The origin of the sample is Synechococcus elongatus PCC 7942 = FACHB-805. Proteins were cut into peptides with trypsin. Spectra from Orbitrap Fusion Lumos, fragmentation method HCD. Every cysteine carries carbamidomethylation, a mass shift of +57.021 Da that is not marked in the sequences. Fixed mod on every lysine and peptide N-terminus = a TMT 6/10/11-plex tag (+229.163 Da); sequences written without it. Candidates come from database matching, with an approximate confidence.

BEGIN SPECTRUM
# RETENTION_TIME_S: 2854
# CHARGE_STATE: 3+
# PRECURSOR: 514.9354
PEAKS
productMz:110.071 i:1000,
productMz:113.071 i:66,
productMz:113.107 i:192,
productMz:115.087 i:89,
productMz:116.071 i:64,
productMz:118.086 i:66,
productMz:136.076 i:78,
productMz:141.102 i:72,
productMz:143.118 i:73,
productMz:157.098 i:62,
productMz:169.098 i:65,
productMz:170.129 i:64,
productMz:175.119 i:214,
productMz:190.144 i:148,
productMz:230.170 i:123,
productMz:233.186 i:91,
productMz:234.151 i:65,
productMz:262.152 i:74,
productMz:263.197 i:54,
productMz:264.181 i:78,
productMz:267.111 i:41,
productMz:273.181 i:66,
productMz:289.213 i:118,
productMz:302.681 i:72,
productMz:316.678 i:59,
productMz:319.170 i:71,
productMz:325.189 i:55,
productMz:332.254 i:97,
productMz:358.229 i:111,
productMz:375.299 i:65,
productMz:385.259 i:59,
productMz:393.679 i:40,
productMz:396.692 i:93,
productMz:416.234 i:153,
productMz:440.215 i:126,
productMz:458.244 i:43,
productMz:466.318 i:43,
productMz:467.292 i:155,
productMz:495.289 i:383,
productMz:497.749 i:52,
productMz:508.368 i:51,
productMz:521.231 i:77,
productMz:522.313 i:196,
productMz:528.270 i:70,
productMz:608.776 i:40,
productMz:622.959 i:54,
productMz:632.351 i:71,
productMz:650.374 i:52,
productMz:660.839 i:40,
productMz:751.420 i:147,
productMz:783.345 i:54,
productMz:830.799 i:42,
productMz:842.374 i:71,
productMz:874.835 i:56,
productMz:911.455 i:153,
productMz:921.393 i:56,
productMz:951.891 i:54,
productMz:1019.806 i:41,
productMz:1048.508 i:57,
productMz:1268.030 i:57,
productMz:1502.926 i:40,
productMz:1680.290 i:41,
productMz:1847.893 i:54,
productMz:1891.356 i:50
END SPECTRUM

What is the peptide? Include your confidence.
AGHHCTQPLHR, 99%

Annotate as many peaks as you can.
175.12 = y1 | 522.31 = y4 | 650.37 = y5 | 751.42 = y6 | 911.46 = y7 | 1048.51 = y8 | 358.23 = b2 | 495.29 = b3 | 632.35 = b4 | 316.68 = b4²⁺ | 396.69 = b5²⁺ | 467.29 = a3 | 110.07 = imm(H) | 230.17 = cleaved tag

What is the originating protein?
cysteine desulfurase (Synpcc7942_1738, Q31MF1), residues 369 to 379.

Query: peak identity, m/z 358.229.
Ion b2 is the peak at m/z 358.229: the first 2 residues (AG), charge 1+.